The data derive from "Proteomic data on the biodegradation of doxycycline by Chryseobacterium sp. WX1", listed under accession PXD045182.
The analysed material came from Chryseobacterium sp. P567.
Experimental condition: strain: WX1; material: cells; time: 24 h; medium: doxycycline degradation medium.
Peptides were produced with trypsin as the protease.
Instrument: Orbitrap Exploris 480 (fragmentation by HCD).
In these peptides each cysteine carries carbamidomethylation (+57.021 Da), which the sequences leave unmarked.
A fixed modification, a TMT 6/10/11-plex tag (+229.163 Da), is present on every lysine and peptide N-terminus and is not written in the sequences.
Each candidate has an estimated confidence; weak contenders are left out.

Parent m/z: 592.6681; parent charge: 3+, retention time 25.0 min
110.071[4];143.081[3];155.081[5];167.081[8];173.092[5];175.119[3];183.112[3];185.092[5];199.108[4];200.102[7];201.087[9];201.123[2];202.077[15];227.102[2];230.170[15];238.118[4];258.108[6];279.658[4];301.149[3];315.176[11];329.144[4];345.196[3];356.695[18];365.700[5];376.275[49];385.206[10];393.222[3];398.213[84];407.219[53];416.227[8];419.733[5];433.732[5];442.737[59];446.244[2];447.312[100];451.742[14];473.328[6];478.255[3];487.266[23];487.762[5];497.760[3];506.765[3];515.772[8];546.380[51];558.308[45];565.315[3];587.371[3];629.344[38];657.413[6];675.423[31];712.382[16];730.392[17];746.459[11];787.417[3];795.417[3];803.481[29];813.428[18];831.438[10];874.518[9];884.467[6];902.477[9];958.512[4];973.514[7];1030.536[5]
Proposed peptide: DAAAATTAAGAEVAK (prob. 99%)
Molecular formula: C70[13C]8H132N18[15N]2O26
Intensity explained: 59%
Order not fixed by the main ion series: none
Peak annotations:
y1 376.275
y2 447.312
y3 546.380
y4 675.423
y5 746.459
y6 803.481
y7 874.518
b1 345.196
b3 487.266
b4 558.308
b5 629.344
b6 730.392
b7 831.438
b8 902.477
b9 973.514
b10 1030.536
y4-H2O 657.413
b6-H2O 712.382
b7-H2O 813.428
b8-H2O 884.467
int. AA 143.081
int. AT-H2O 155.081
int. AT 173.092
int. AAG 200.102
int. AE 201.087
int. GAE 258.108
int. TAAG 301.149
int. AGAE 329.144
intact tag 230.170